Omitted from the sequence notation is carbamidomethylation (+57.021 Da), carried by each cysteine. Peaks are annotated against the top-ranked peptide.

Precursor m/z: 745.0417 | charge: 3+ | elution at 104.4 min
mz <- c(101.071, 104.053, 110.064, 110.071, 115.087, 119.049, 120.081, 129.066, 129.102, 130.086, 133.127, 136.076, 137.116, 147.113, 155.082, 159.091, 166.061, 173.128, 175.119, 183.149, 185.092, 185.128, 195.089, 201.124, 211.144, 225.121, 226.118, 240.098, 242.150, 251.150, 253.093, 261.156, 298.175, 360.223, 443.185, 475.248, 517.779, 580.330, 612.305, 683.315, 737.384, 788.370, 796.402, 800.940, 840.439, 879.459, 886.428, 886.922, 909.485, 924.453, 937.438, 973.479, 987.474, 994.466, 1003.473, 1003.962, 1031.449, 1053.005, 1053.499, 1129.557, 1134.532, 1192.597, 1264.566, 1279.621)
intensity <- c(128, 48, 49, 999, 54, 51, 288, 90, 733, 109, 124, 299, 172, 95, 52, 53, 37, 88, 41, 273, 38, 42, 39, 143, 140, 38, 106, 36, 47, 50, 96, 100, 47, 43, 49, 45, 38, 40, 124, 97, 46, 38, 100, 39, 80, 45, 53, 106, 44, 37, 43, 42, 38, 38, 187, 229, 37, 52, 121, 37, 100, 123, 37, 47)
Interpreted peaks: 147.113 = y1, 261.156 = y2, 360.223 = y3, 475.248 = y4, 612.305 = y5, 987.474 = y8, 886.428 = y15^2, 1003.473 = y17^2, 1053.005 = y18^2, 937.438 = b16^2, 129.102 = y1-H2O, 130.086 = y1-NH3, 994.466 = y17-H2O^2, 211.144 = b2-NH3, 110.071 = immonium H, 120.081 = immonium F, 136.076 = immonium Y, 1053.499 = y18^2 iso1
Match: KVAYSLNGHEFDFIHDVNK
Assignment confidence: 99%
Monoisotopic mass: 2232.0964 Da
Error: +3.1 ppm
Organism: Homo sapiens

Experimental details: The sample material stems from Homo sapiens. Recorded for this sample: material: cultured cells; method: SILAC triplex (light, medium, heavy), Q Exactive HCD DDA; mixed cell types: embryonic stem cells, embryonic stem cell-derived MSC, bone marrow-derived MSC; extract: cytosolic protein fraction; fraction: 7. Note that fragmentation was by HCD.